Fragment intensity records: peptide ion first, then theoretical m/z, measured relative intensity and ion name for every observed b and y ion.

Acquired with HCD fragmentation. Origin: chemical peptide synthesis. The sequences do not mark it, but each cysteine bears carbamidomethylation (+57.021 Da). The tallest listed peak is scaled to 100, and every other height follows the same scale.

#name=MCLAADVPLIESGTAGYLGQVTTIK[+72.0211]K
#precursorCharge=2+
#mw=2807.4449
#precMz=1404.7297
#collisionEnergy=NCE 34
1724.906 = 19% y16; 1595.864 = 22% y15; 1508.832 = 13% y14; 1451.810 = 11% y13; 1350.763 = 16% y12;
1279.726 = 40% y11; 1222.704 = 12% y10; 1059.641 = 24% y9; 946.557 = 71% y8; 761.477 = 28% y6;
662.408 = 58% y5; 561.361 = 38% y4; 460.313 = 18% y3; 347.229 = 100% y2

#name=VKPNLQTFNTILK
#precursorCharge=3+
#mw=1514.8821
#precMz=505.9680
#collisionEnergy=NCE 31
1288.726 = 2% y11; 1256.700 = 3% b11; 1191.673 = 1% y10; 1143.616 = 3% b10; 1077.630 = 7% y9;
964.546 = 7% y8; 928.525 = 1% b8; 836.488 = 84% y7; 781.457 = 3% b7; 735.440 = 45% y6;
708.914 = 12% y12^2; 680.409 = 9% b6; 644.867 = 22% y11^2; 628.854 = 3% b11^2; 596.340 = 5% y10^2;
588.372 = 66% y5; 552.350 = 8% b5; 474.329 = 24% y4; 439.266 = 10% b4; 373.281 = 15% y3;
294.689 = 3% y5^2; 276.679 = 4% b5^2; 260.197 = 65% y2; 237.668 = 4% y4^2; 228.171 = 36% b2;
147.113 = 100% y1

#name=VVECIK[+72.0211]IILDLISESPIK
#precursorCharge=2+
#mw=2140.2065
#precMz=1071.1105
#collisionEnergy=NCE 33
1540.920 = 44% y13; 1340.804 = 56% y12; 1227.719 = 100% y11; 1114.635 = 42% y10; 1001.551 = 59% y9;
886.524 = 24% y8; 801.417 = 27% b6; 660.356 = 66% y6; 573.324 = 16% y5; 444.282 = 66% y4;
357.250 = 63% y3; 328.187 = 30% b3; 199.144 = 56% b2; 147.113 = 63% y1

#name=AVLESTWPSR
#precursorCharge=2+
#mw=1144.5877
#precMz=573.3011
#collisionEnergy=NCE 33
1074.558 = 1% y9; 975.489 = 76% y8; 862.405 = 80% y7; 733.363 = 100% y6; 646.331 = 21% y5;
545.283 = 24% y4; 413.239 = 3% b4; 359.204 = 42% y3; 284.197 = 13% b3; 262.151 = 5% y2;
175.119 = 21% y1; 171.113 = 46% b2

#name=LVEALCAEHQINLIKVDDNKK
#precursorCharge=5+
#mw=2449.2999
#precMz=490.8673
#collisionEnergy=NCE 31
1186.679 = 5% y10; 1072.636 = 3% y9; 962.999 = 16% y16^2; 847.465 = 18% y14^2; 846.468 = 61% y7;
718.373 = 68% y6; 714.414 = 10% y12^2; 703.709 = 9% y18^3; 680.030 = 31% y17^3; 649.684 = 3% b17^3;
642.335 = 80% y16^3; 619.305 = 7% y5; 593.843 = 13% y10^2; 588.992 = 52% y15^3; 576.279 = 4% b10^2;
565.313 = 19% y14^3; 536.822 = 18% y9^2; 522.298 = 13% y13^3; 504.278 = 25% y4; 480.280 = 25% y8^2;
423.738 = 13% y7^2; 413.239 = 39% b4; 389.251 = 18% y3; 358.217 = 4% y9^3; 342.202 = 24% b3;
252.642 = 18% y4^2; 213.160 = 67% b2; 195.129 = 22% y3^2; 147.113 = 100% y1

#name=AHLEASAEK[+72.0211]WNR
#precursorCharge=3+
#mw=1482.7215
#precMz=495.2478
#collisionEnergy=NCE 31
1033.506 = 1% y8; 1009.495 = 11% b9; 875.437 = 4% y6; 809.379 = 22% b8; 804.400 = 34% y5;
680.336 = 11% b7; 675.357 = 67% y4; 609.299 = 18% b6; 581.778 = 4% y9^2; 522.267 = 21% b5;
517.257 = 5% y8^2; 505.251 = 15% b9^2; 475.241 = 100% y3; 451.230 = 61% b4; 402.704 = 6% y5^2;
340.672 = 7% b7^2; 338.182 = 43% y4^2; 322.187 = 30% b3; 305.153 = 1% b6^2; 289.162 = 42% y2;
238.124 = 6% y3^2; 226.119 = 16% b4^2; 209.103 = 33% b2; 175.119 = 70% y1

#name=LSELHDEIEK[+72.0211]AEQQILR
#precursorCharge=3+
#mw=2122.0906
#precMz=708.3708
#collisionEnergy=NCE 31
1466.701 = 21% b12; 1337.658 = 24% b11; 1066.505 = 6% b9; 1057.600 = 29% y8; 897.473 = 21% y14^2;
857.484 = 84% y7; 824.378 = 27% b7; 786.447 = 100% y6; 657.404 = 89% y5; 580.309 = 15% b5;
529.346 = 23% y4; 529.304 = 34% y8^2; 443.250 = 68% b4; 401.287 = 8% y3; 330.166 = 88% b3;
288.203 = 59% y2; 175.119 = 77% y1

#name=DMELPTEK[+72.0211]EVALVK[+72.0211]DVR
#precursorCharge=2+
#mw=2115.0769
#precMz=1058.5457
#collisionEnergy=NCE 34
1627.890 = 100% y13; 1530.837 = 21% y12; 1429.790 = 24% y11; 1300.747 = 47% y10; 1100.631 = 42% y9;
971.588 = 37% y8; 872.520 = 52% y7; 801.483 = 27% y6; 688.399 = 15% y5; 589.330 = 21% y4;
389.214 = 15% y3; 376.117 = 56% b3; 274.187 = 97% y2; 247.075 = 89% b2; 175.119 = 49% y1

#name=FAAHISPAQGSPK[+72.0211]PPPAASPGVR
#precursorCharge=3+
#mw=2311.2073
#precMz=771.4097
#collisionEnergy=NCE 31
1364.696 = 6% b13; 1245.695 = 12% y12; 1164.580 = 2% b12; 1148.642 = 3% y11; 1067.527 = 11% b11;
980.495 = 2% b10; 948.526 = 100% y10; 923.473 = 8% b9; 899.468 = 2% b18^2; 851.473 = 27% y9;
843.452 = 9% y17^2; 795.415 = 12% b8; 754.421 = 78% y8; 731.378 = 1% b14^2; 657.368 = 1% y7;
627.325 = 18% b6; 623.351 = 6% y12^2; 586.331 = 5% y6; 582.793 = 4% b12^2; 574.825 = 1% y11^2;
540.293 = 16% b5; 534.267 = 2% b11^2; 515.294 = 4% y5; 490.751 = 4% b10^2; 474.767 = 94% y10^2;
462.240 = 19% b9^2; 427.209 = 6% b4; 426.240 = 28% y9^2; 398.211 = 3% b8^2; 377.714 = 6% y8^2;
329.188 = 5% y7^2; 290.150 = 12% b3; 219.113 = 2% b2; 175.119 = 24% y1

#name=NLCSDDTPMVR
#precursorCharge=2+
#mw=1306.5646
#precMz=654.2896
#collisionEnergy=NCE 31
1193.529 = 1% y10; 1080.445 = 6% y9; 920.414 = 7% y8; 903.351 = 1% b8; 833.382 = 4% y7;
806.299 = 1% b7; 718.355 = 4% y6; 603.328 = 10% y5; 590.224 = 1% b5; 540.726 = 1% y9^2;
502.281 = 7% y4; 475.197 = 1% b4; 405.228 = 1% y3; 388.165 = 6% b3; 302.168 = 1% y5^2;
274.187 = 2% y2; 228.134 = 11% b2; 175.119 = 100% y1

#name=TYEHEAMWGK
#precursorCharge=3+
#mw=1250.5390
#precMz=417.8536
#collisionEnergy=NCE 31
862.340 = 4% b7; 858.393 = 31% y7; 731.299 = 13% b6; 721.334 = 60% y6; 660.262 = 5% b5;
592.291 = 53% y5; 575.753 = 71% y9^2; 531.220 = 7% b4; 521.254 = 28% y4; 494.221 = 21% y8^2;
429.700 = 100% y7^2; 394.161 = 1% b3; 390.214 = 56% y3; 330.635 = 4% b5^2; 265.118 = 45% b2;
261.131 = 27% y4^2; 204.134 = 96% y2; 147.113 = 99% y1